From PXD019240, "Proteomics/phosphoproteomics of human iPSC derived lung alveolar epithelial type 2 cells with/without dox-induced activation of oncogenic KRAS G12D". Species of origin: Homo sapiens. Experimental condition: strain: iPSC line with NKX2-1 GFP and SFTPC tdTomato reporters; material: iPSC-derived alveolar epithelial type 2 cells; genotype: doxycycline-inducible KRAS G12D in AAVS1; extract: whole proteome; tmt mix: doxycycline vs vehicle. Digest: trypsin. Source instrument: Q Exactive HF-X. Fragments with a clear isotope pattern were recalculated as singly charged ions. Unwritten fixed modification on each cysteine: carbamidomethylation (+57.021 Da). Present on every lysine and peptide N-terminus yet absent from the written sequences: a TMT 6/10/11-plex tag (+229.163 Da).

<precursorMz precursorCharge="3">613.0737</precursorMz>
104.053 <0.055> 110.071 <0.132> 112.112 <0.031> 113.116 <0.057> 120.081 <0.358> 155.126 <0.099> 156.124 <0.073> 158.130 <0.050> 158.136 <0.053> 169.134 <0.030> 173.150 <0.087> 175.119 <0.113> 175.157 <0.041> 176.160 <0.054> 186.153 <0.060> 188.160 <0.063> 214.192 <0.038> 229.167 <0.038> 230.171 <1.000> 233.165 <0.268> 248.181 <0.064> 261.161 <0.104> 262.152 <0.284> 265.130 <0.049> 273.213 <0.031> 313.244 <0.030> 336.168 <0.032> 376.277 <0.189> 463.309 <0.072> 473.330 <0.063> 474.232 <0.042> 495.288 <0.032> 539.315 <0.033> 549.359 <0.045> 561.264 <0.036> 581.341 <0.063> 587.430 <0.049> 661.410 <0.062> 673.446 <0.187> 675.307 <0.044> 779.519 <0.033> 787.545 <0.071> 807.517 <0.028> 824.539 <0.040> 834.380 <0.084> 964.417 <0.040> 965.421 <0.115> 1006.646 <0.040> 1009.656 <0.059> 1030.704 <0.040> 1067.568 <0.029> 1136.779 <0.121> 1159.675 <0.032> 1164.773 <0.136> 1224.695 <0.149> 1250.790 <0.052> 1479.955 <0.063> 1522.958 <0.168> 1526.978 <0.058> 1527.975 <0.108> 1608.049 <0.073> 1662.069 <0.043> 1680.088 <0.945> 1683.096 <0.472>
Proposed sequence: KGYKPLSK, 0.90
Mods: only the fixed ones
Elemental formula: C75[13C]16H153N15[15N]4O19
Backbone bonds with an ion: 5 of 7
Neutral mass: 1836.199 Da
Assigned peaks:
whole tag	230.171
y1	376.277
y2	463.309
b1	587.430
y4	673.446
a3	779.519
b3	807.517
y5	1030.704
a4	1136.779
b4	1164.773
y7	1250.790